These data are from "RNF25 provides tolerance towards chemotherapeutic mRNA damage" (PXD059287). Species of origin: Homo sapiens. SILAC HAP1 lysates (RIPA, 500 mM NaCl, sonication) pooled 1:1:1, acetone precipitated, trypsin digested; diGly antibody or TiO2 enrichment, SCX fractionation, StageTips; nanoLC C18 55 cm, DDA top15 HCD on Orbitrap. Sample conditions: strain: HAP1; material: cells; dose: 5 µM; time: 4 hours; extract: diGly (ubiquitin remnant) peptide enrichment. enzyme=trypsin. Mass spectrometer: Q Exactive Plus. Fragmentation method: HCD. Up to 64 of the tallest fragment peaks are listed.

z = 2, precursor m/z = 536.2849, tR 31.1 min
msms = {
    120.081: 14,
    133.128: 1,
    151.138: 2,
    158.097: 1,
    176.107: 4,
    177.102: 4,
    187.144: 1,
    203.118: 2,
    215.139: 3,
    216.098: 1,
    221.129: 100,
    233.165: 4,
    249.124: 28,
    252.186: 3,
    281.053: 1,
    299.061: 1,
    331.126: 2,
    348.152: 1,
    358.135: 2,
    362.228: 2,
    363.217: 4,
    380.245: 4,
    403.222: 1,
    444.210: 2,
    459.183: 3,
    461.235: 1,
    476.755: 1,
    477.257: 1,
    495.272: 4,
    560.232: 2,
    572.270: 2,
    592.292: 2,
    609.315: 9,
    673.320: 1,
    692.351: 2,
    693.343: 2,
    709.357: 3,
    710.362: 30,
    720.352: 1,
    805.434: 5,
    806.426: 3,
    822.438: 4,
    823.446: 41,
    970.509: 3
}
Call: TFLTNDQTK[Label:2H(4)]
Match probability: 99%
PTMs: a SILAC label on K9 | Formula: C46H70[2H]4N12O17 | Precursor mass error: +0.6 ppm | Bonds covered: 8 of 8 | Order not fixed by the main ion series: none
Peak annotations: 120.081 is imm(F) | 133.128 is y1-H2O | 151.138 is y1 | 187.144 is internal LT-CO | 215.139 is internal LT | 216.098 is internal TN | 221.129 is a2 | 249.124 is b2 | 252.186 is y2 | 331.126 is internal TND | 358.135 is internal NDQ | 363.217 is y3-NH3 | 380.245 is y3 | 403.222 is y7-H2O++ | 444.210 is internal LTND | 459.183 is internal TNDQ | 476.755 is y8-H2O++ | 477.257 is y4-H2O | 495.272 is y4 | 592.292 is y5-NH3 | 609.315 is y5 | 692.351 is y6-H2O | 710.362 is y6 | 805.434 is y7-H2O | 806.426 is y7-NH3 | 823.446 is y7 | 970.509 is y8